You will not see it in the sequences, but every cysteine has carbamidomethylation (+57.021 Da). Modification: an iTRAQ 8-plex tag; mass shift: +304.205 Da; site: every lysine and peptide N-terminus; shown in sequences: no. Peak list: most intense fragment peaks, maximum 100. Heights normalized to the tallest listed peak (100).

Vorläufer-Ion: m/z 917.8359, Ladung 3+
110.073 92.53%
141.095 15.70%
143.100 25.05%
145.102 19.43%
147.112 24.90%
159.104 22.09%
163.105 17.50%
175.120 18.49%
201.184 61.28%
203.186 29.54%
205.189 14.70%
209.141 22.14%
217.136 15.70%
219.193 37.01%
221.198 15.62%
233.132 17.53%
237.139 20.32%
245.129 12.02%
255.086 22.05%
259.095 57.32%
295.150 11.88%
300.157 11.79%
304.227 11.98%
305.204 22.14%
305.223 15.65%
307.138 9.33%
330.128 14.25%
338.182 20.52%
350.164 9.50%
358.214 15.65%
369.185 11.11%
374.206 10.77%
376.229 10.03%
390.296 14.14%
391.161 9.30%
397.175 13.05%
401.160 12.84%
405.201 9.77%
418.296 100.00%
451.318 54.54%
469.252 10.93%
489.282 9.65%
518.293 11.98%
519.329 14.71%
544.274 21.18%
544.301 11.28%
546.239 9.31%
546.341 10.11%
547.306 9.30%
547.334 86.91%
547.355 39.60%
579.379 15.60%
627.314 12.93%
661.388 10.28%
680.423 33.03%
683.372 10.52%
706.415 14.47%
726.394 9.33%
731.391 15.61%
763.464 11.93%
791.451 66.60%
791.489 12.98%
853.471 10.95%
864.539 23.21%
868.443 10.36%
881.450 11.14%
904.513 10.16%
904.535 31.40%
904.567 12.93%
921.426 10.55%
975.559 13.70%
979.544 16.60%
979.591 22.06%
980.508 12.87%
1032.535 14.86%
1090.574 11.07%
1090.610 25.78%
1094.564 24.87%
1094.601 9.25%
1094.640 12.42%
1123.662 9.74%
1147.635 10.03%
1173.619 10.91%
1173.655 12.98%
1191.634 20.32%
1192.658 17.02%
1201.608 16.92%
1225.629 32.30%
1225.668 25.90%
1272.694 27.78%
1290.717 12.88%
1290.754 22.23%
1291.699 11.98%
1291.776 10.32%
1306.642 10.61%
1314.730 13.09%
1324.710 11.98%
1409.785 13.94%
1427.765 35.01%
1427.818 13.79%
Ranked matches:
1. LEPFIADTVHVMN(deam)DAITQK	good
Molecular formula: C109[13C]14H199N29[15N]2O37S | Mass error: +3.1 ppm | Backbone bonds with an ion: 15 of 18 | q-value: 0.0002 | Organism: Arachis hypogaea | Measured neutral mass: 2750.486 Da | Order not fixed by the main ion series: P3-F4, A6-D7, A15-I16
Ion assignments: 110.073 -> immonium H, 300.157 -> IAD internal, 338.182 -> TVH internal, 358.214 -> PFI internal, 390.296 -> a1, 418.296 -> b1, 451.318 -> y1, 544.274 -> PFIAD internal, 547.334 -> b2, 579.379 -> y2, 680.423 -> y3, 731.391 -> y10++, 763.464 -> a4, 791.451 -> b4, 864.539 -> y5, 904.535 -> b5, 979.591 -> y6, 1090.610 -> b7, 1094.564 -> y17-NH3++, 1094.601 -> y7, 1173.655 -> b8-H2O, 1191.634 -> b8, 1225.629 -> y8, 1272.694 -> b9-H2O, 1290.717 -> b9, 1324.710 -> y9, 1409.785 -> b10-H2O, 1427.765 -> b10

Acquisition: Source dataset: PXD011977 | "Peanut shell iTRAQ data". The sample comes from Arachis hypogaea. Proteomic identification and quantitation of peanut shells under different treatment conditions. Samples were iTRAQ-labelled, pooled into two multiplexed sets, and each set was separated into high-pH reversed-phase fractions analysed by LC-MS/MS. Conditions of this sample: run type: fraction series; material: shell; extract: high-pH reversed-phase peptide fraction; itraq channels: mixed treatment conditions. Proteolytic enzyme: trypsin. Acquisition was done on TripleTOF 5600.